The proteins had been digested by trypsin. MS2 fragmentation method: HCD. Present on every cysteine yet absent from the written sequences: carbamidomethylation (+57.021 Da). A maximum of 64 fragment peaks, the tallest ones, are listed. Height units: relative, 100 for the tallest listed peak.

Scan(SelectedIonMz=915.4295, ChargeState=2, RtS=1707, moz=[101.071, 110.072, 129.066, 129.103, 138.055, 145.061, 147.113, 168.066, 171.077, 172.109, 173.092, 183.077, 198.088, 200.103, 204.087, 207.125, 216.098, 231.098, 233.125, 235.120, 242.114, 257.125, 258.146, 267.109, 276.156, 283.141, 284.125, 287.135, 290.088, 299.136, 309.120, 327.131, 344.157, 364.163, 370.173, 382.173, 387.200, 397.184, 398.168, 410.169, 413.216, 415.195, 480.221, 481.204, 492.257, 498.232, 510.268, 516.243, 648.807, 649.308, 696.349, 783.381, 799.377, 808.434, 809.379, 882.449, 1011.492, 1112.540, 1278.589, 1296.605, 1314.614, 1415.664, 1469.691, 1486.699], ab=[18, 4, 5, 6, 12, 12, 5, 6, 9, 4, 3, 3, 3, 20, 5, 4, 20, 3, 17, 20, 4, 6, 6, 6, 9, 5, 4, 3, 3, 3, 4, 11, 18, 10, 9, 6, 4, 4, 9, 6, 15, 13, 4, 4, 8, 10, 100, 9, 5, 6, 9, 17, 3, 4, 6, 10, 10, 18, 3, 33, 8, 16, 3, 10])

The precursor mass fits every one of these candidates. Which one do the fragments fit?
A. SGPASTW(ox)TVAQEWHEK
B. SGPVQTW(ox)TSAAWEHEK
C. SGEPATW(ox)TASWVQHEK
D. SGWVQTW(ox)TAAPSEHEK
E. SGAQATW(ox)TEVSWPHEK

Result: E, SGAQATW(ox)TEVSWPHEK. The b and y ions that match come to 5 for A, 6 for B, 4 for C, 4 for D and 17 for E.

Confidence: strong
Assignments:
| m/z | ion |
|---|---|
| 101.07 | Q immonium |
| 110.07 | H immonium |
| 129.07 | GA internal |
| 129.10 | y1-H2O |
| 145.06 | b2 |
| 147.11 | y1 |
| 172.11 | AQ-CO internal |
| 173.09 | AT internal |
| 198.09 | b3-H2O |
| 200.10 | AQ internal |
| 207.13 | PH-CO internal |
| 216.10 | b3 |
| 231.10 | TE internal |
| 235.12 | PH internal |
| 257.13 | GAQ internal |
| 258.15 | y2-H2O |
| 267.11 | HE internal |
| 276.16 | y2 |
| 327.13 | b4-NH3 |
| 344.16 | b4 |
| 364.16 | PHE internal |
| 387.20 | a5 |
| 397.18 | b5-H2O |
| 398.17 | b5-NH3 |
| 413.22 | y3 |
| 415.20 | b5 |
| 492.26 | y4-H2O |
| 498.23 | b6-H2O |
| 510.27 | y4 |
| 516.24 | b6 |
| 648.81 | y10-H2O++ |
| 649.31 | y10-H2O++ isotope |
| 696.35 | y5 |
| 783.38 | y6 |
| 799.38 | y13-NH3++ |
| 882.45 | y7 |
| 1011.49 | y8 |
| 1112.54 | y9 |
| 1296.61 | y10-H2O |
| 1314.61 | y10 |
| 1415.66 | y11 |
| 1486.70 | y12 |